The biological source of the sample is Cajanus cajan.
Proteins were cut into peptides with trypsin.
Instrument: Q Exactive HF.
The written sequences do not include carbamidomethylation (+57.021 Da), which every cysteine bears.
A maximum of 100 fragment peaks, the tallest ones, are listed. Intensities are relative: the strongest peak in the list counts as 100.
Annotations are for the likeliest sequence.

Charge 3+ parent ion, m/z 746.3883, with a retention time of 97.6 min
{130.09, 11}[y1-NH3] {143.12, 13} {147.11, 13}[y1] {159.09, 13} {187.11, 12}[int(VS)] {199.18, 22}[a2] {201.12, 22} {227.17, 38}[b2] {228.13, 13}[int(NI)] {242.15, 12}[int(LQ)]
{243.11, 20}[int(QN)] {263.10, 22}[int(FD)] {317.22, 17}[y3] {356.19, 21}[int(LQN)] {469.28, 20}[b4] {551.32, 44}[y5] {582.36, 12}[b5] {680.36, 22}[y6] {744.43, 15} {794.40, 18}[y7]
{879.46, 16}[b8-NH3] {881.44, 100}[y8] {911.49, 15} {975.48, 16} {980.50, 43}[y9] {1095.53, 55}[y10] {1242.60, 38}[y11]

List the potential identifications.
  ILQNIQEGVFDVSNESFGIK (prob. 99%)

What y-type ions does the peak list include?
y1, y3, y5, y6, y7, y8, y9, y10 and y11.

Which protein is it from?
Ras-related protein Rab-2-B (KK1_046246, A0A151QRM5), residues 167 to 186.

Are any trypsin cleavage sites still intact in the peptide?
Zero missed sites.